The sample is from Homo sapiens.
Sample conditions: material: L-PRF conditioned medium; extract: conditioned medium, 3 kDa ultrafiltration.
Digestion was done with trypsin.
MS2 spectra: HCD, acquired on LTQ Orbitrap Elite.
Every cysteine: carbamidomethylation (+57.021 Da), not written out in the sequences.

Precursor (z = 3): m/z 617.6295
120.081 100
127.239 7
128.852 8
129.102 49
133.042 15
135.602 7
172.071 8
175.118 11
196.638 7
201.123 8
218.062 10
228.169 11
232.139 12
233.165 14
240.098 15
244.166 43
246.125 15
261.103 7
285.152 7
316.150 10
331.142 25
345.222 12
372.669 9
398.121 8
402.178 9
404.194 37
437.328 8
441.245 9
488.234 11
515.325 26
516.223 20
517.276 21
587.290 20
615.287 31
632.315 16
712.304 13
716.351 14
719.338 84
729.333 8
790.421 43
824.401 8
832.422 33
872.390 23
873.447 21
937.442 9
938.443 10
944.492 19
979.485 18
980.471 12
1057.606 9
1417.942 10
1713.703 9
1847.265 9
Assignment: CGLAGGVEQFISDICPK (confidence 99%)
Elemental formula: C79H127N21O26S2 | Intensity explained: 59% | Bonds covered: 12 of 16 | Species: Homo sapiens | Neutral mass: 1849.867 Da
Fragment matches: 120.081 immonium F, 719.338 y6, 129.102 y1-H2O, 244.166 y2, 404.194 y3, 832.422 y7, 615.287 b7, 331.142 b3, 872.390 b9, 517.276 y4, 516.223 b6, 979.485 y8, 632.315 y5, 133.042 a1, 716.351 y13-H2O 2+, 316.150 internal-ISD, 218.062 b2, 402.178 b4, 201.123 internal-IS, 285.152 internal-AGGV